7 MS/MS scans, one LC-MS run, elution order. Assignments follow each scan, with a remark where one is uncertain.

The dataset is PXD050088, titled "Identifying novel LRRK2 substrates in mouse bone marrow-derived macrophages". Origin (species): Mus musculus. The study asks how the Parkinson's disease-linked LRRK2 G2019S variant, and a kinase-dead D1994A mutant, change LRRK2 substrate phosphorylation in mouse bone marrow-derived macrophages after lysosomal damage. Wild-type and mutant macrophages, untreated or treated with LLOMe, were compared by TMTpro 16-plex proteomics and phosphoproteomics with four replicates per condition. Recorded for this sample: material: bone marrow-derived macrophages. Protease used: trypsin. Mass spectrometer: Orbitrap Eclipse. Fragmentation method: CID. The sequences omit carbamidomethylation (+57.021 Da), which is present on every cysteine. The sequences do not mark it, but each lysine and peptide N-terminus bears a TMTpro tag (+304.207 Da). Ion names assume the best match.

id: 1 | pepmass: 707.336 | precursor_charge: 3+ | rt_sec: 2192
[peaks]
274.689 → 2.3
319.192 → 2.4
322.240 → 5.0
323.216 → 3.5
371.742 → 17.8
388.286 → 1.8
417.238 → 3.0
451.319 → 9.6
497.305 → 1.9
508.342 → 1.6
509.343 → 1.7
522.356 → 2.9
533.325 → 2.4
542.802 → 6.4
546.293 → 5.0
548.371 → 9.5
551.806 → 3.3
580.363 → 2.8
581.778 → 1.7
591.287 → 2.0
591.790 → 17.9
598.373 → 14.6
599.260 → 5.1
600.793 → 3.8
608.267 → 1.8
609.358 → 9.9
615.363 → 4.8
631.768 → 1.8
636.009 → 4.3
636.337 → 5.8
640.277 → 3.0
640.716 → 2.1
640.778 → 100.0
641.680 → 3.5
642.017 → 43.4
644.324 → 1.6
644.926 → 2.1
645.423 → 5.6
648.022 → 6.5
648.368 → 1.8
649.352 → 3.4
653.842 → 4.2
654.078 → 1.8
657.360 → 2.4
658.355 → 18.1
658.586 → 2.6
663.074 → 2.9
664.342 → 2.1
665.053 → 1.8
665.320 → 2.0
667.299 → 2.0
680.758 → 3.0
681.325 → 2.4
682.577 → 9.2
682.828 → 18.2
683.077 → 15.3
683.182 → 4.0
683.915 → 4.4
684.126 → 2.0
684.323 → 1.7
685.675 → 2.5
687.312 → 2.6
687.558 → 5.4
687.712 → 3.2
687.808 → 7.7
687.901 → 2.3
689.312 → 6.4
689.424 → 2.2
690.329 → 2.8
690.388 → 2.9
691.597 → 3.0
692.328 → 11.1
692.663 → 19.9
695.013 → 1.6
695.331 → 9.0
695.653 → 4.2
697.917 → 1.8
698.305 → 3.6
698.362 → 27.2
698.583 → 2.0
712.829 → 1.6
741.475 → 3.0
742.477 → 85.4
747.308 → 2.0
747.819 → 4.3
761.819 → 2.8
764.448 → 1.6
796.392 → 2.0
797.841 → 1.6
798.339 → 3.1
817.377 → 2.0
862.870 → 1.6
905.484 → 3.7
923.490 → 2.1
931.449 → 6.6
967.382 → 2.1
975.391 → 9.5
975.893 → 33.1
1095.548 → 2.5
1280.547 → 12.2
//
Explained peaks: 274.689 y2++; 323.216 y3++; 371.742 y4++; 451.319 y1; 497.305 y7-H3PO4++; 546.293 y7++; 548.371 y2; 580.363 b2-H2O; 598.373 b2; 599.260 b7++; 640.778 b8-H3PO4++; 645.423 y3; 680.758 b8-H2O++; 712.829 y10-H3PO4++; 742.477 y4; 761.819 y10++; 764.448 b4-H3PO4; 905.484 y5-H2O; 923.490 y5; 931.449 b5-H3PO4; 1280.547 b8-H3PO4
Leading candidate: HRPS(ph)S(ph)PAT(ph)PPPK
How sure: firm
Calculated mass: 2118.9915 Da
Explained intensity: 40%
Bonds covered: 7 of 11
Protein's organism: Mus musculus
Neutral mass: 2118.986 Da

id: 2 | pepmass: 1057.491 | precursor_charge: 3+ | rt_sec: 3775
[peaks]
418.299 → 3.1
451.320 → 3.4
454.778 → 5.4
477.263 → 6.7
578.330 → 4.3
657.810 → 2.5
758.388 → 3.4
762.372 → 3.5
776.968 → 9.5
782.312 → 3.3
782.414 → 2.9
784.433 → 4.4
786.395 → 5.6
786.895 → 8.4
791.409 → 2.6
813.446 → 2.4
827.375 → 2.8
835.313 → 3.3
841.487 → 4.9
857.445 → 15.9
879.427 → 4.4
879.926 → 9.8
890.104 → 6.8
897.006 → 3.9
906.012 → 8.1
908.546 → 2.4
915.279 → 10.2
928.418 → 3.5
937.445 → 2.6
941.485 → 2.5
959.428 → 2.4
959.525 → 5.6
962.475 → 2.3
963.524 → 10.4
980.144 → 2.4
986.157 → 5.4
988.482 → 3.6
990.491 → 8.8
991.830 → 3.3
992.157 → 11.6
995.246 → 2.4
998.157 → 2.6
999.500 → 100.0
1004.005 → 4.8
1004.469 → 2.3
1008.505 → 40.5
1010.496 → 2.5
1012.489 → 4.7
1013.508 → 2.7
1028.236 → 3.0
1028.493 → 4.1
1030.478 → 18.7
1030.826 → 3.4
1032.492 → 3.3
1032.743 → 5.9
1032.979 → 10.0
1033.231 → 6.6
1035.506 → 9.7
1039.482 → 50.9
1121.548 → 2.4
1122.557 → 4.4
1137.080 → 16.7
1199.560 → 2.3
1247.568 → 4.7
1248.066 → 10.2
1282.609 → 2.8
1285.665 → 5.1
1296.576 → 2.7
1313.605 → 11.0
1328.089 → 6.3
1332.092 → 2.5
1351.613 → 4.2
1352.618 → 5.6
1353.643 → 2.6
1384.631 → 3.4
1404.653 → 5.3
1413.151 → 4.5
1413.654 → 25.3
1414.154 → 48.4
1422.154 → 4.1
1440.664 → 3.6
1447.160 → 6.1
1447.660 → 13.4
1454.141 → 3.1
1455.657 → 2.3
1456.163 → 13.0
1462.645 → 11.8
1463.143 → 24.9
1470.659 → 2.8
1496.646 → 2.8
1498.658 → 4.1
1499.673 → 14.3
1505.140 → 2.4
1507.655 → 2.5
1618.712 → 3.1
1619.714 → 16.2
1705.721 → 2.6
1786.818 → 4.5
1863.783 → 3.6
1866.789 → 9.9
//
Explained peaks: 418.299 b1; 578.330 b2; 786.395 y11-H3PO4++; 786.895 y11-H3PO4++ iso1; 879.427 y13-H3PO4++; 879.926 y13-H3PO4++ iso1; 928.418 y13++; 941.485 b5; 1296.576 b8-NH3; 1313.605 b8; 1384.631 b9; 1404.653 b18++; 1413.151 b19-H3PO4++; 1413.654 b19-H3PO4++ iso1; 1414.154 b19-H3PO4++ iso2; 1499.673 b10
Leading candidate: LCPHEQEDADCSSES(ph)VKFDAR picked at isotope +2
How sure: speculative
Other contenders: LCPHEQEDADCSS(ph)ESVKFDAR picked at isotope +2 (speculative); LCPHEQEDADCS(ph)SESVKFDAR picked at isotope +2 (speculative)
The site of the modification is ambiguous.
Neutral mass: 3169.451 Da (M+2 peak)

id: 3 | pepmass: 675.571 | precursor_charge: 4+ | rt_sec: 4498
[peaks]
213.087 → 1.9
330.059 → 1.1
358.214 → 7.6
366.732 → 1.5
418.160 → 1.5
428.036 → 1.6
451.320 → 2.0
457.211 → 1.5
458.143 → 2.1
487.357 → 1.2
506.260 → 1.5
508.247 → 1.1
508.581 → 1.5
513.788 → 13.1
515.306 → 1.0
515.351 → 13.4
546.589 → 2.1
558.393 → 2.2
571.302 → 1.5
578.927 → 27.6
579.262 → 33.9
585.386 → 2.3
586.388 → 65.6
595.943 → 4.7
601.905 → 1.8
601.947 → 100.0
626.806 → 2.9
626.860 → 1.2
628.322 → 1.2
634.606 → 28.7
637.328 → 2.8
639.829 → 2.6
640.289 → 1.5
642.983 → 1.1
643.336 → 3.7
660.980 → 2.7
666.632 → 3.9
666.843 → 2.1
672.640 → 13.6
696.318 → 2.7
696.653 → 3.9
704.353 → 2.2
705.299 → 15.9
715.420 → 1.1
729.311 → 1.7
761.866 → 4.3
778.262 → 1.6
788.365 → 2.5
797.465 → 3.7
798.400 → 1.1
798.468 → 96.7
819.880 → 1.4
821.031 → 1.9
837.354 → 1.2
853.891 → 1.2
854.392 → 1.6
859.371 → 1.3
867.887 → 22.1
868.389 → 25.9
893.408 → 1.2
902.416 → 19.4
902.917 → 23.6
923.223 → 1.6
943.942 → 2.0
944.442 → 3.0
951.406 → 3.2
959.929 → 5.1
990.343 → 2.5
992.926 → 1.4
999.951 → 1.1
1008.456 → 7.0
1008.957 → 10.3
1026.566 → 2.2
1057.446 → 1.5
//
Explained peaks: 213.087 internal PD; 358.214 y6++; 487.357 a2; 508.247 y13+++; 508.581 y13+++ iso1; 513.788 y9++; 515.306 y4; 515.351 b2; 546.589 y14+++; 558.393 a3; 571.302 y10++; 586.388 b3; 634.606 y16+++; 639.829 y11++; 704.353 y12++; 705.299 y18+++; 715.420 y6; 761.866 y13++; 788.365 b12-H3PO4++; 798.468 b5; 837.354 b12++; 853.891 y15-H3PO4++; 854.392 y15-H3PO4++ iso1; 902.416 y16-H3PO4++; 902.917 y16-H3PO4++ iso1; 943.942 b15-H3PO4++; 944.442 b15-H3PO4++ iso1; 951.406 y16++; 959.929 y17-H3PO4++; 992.926 b15++; 1008.456 y18-H3PO4++; 1008.957 y18-H3PO4++ iso1; 1026.566 y9; 1057.446 y18++
Leading candidate: PLAPDPS(ph)DDEHDPVDSISRPR
How sure: firm
Calculated mass: 2698.2560 Da
Explained intensity: 54%
Bonds covered: 11 of 20
Protein's organism: Mus musculus
Neutral mass: 2698.255 Da

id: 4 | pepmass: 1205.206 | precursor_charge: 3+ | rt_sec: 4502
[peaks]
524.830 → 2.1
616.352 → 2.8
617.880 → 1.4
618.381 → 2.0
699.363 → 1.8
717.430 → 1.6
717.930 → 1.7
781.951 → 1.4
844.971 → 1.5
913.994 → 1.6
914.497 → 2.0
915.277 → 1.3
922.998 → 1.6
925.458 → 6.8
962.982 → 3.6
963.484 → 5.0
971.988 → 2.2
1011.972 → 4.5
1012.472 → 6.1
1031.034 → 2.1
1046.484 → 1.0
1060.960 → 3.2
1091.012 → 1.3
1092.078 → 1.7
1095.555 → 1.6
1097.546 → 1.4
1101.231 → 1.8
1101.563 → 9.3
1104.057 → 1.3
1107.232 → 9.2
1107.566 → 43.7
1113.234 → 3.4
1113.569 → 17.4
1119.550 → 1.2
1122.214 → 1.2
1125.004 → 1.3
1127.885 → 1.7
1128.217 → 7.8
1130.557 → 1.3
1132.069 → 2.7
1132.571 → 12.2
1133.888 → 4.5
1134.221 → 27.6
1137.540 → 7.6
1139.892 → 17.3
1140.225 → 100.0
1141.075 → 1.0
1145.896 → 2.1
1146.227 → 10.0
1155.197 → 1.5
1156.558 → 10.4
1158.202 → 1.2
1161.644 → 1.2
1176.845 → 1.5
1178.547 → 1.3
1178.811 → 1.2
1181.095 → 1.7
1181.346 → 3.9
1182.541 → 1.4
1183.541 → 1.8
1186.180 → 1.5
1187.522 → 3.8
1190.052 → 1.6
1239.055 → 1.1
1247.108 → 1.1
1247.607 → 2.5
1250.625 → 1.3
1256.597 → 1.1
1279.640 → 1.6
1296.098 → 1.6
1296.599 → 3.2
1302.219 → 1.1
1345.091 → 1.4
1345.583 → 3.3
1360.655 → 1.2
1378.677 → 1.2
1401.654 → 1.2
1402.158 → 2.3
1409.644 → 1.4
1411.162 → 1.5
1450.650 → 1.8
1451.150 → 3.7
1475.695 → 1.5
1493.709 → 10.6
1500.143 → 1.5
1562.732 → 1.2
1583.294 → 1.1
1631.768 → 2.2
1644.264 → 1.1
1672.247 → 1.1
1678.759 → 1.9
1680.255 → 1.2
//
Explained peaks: 524.830 y6++; 616.352 y5; 617.880 y8++; 618.381 y8++ iso1; 699.363 b4; 717.430 y10++; 717.930 y10++ iso1; 781.951 y11++; 844.971 y13-H3PO4++; 925.458 b6; 1011.972 y15-H3PO4++; 1012.472 y15-H3PO4++ iso1; 1060.960 y15++; 1137.540 b8; 1190.052 y18-H3PO4++; 1239.055 y18++; 1250.625 b9; 1296.098 y20-H3PO4++; 1296.599 y20-H3PO4++ iso1; 1345.091 y20++; 1345.583 y20++ iso1; 1378.677 b10; 1450.650 b21-H3PO4++; 1451.150 b21-H3PO4++ iso1; 1475.695 b11-H2O; 1493.709 b11; 1562.732 b12-H3PO4
Leading candidate: GYSSPEPDIQDS(ph)S(ph)GS(ph)EAQSVKPSTRR
How sure: good
Calculated mass: 3612.6033 Da
Explained intensity: 18%
Bonds covered: 11 of 25
Protein's organism: Mus musculus
Neutral mass: 3612.596 Da

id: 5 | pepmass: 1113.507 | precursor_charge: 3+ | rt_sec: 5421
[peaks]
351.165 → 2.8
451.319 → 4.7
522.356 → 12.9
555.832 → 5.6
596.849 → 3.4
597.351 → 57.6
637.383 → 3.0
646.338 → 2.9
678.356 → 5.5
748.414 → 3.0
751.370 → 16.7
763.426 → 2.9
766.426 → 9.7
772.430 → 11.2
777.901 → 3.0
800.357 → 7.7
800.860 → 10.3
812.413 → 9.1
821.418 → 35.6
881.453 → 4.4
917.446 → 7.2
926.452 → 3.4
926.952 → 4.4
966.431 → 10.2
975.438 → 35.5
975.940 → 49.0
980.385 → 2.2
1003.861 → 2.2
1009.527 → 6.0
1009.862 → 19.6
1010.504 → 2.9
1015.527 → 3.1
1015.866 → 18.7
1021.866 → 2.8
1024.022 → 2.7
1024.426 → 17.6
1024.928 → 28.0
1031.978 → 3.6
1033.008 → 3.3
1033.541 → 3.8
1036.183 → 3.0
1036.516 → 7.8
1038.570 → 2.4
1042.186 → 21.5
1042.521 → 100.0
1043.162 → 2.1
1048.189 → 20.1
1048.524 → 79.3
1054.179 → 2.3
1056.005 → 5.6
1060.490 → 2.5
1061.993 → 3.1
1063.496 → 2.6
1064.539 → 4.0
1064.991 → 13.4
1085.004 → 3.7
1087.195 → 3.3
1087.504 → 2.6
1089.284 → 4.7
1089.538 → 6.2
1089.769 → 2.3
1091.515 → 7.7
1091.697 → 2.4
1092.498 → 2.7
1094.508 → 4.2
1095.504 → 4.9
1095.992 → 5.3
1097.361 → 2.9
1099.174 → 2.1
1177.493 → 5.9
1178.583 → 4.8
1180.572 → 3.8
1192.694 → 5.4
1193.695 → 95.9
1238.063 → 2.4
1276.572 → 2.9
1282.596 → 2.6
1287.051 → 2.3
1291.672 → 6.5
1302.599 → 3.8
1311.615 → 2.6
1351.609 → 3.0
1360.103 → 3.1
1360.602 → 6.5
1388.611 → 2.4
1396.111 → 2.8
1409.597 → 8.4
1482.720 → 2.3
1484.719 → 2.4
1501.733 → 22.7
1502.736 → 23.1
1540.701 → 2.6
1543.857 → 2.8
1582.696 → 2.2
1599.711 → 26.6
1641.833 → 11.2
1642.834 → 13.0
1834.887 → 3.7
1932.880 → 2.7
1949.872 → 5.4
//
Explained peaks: 451.319 y1; 522.356 y2; 555.832 b5++; 597.351 b6-H3PO4++; 637.383 y3; 646.338 b6++; 678.356 b4; 748.414 y4-H2O; 751.370 y11-H3PO4++; 766.426 y4; 777.901 b9-H2O++; 800.357 y11++; 800.860 y11++ iso1; 821.418 b10-H3PO4++; 881.453 y5; 975.438 y15-H3PO4++; 975.940 y15-H3PO4++ iso1; 1010.504 y6; 1024.426 y15++; 1024.928 y15++ iso1; 1031.978 b13++; 1177.493 y7; 1178.583 y8-H3PO4; 1193.695 b6-H3PO4; 1238.063 b17-H3PO4++; 1276.572 y8; 1287.051 b17++; 1291.672 b6; 1360.103 b19-H3PO4++; 1360.602 b19-H3PO4++ iso1; 1501.733 y11-H3PO4; 1502.736 y11-H3PO4 iso1; 1582.696 y11-NH3; 1599.711 y11; 1641.833 b10-H3PO4; 1642.834 b10-H3PO4 iso1; 1949.872 y15-H3PO4
Leading candidate: GCGVKT(ph)PPSS(ph)PPEVS(ph)EDEDAK
How sure: fair
Other contenders: GCGVKT(ph)PPS(ph)SPPEVS(ph)EDEDAK (speculative)
The site of the modification is ambiguous.
Neutral mass: 3337.499 Da

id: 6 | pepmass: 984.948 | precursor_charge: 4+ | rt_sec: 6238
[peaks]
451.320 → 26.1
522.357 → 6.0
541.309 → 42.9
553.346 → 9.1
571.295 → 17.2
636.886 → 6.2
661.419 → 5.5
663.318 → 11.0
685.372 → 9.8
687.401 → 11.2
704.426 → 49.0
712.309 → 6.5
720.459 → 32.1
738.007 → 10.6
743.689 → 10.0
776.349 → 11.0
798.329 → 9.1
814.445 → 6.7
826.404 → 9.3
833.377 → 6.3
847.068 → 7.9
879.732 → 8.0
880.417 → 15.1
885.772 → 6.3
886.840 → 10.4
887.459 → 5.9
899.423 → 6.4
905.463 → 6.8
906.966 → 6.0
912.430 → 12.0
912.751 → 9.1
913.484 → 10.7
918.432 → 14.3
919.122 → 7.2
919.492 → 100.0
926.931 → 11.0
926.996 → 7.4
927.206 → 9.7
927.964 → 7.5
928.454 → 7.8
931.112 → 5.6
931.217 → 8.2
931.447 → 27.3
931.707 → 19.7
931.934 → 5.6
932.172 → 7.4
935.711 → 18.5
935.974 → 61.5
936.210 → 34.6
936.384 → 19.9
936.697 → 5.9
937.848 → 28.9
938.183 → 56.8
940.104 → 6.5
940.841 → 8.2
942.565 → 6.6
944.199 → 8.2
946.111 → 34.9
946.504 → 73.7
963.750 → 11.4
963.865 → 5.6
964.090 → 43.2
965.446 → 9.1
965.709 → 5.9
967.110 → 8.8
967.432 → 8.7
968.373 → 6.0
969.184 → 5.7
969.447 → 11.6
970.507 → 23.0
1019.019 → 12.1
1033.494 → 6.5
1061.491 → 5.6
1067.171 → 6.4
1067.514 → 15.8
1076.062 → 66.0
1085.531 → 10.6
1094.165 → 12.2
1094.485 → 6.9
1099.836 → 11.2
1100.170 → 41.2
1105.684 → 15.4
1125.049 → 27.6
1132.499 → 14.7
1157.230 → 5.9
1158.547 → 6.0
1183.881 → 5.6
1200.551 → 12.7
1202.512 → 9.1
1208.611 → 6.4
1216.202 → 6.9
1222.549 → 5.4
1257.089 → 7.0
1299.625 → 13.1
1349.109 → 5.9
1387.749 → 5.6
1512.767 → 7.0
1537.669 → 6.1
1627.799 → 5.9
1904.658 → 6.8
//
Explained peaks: 541.309 y5; 571.295 b7++; 663.318 b9-H3PO4++; 712.309 b9++; 798.329 b11++; 879.732 b17+++; 899.423 y8; 912.751 b18+++; 1067.514 y10-H2O; 1085.531 y10; 1094.165 b23+++; 1132.499 b24+++; 1200.551 y11; 1257.089 y20++; 1299.625 y12; 1349.109 y22-H3PO4++
Leading candidate: DSLSRYDS(ph)DGDKS(ph)DDLVVDVSNEDPATPR picked at isotope +1
How sure: fair
Neutral mass: 3935.763 Da (M+1 peak)

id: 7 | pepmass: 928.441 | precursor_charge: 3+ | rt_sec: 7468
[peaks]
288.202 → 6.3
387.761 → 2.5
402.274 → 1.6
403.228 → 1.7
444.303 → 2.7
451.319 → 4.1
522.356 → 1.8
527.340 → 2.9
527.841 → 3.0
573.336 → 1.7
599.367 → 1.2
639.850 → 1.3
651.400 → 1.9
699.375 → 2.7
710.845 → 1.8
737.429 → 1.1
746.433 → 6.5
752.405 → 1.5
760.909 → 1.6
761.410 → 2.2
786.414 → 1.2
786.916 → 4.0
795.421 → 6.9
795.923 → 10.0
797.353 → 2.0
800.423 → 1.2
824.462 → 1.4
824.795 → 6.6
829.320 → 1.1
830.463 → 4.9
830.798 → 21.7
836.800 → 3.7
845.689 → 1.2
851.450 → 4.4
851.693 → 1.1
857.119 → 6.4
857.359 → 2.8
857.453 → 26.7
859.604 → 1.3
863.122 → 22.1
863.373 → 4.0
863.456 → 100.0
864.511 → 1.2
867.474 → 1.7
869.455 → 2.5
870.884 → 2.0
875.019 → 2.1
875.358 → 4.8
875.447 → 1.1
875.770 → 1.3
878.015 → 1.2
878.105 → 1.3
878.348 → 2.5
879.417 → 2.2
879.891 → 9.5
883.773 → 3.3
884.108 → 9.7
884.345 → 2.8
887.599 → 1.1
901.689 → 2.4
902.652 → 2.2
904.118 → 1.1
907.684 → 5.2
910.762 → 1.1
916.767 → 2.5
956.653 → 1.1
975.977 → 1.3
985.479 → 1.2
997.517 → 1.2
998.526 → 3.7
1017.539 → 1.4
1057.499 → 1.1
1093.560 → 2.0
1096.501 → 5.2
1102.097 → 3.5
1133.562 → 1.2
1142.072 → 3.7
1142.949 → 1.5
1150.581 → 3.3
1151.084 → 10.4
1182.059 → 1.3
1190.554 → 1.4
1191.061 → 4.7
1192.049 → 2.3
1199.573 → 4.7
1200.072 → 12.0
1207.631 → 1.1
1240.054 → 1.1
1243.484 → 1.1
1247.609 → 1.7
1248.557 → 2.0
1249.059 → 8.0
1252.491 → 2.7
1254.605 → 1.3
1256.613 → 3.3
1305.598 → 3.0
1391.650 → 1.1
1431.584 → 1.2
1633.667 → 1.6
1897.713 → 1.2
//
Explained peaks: 288.202 y2; 387.761 b4++; 403.228 y3; 444.303 b5++; 527.340 b7-H3PO4++; 527.841 b7-H3PO4++ iso1; 573.336 y5; 599.367 b9-H3PO4++; 699.375 y7-H3PO4; 760.909 b12++; 761.410 b12++ iso1; 795.421 b13-H3PO4++; 795.923 b13-H3PO4++ iso1; 797.353 y7; 800.423 y8-H3PO4; 859.604 a5; 887.599 b5; 998.526 y10-H3PO4; 1096.501 y10; 1199.573 b21-H3PO4++; 1200.072 b21-H3PO4++ iso1; 1240.054 b21-NH3++; 1248.557 b21++; 1431.584 y13
Leading candidate: TVIRLPS(ph)GSGPAS(ph)PTTGS(ph)AVDIR
How sure: fair
Other contenders: TVIRLPSGS(ph)GPAS(ph)PTTGS(ph)AVDIR (speculative)
The site of the modification is ambiguous.
Protein's organism: Mus musculus
Neutral mass: 2782.301 Da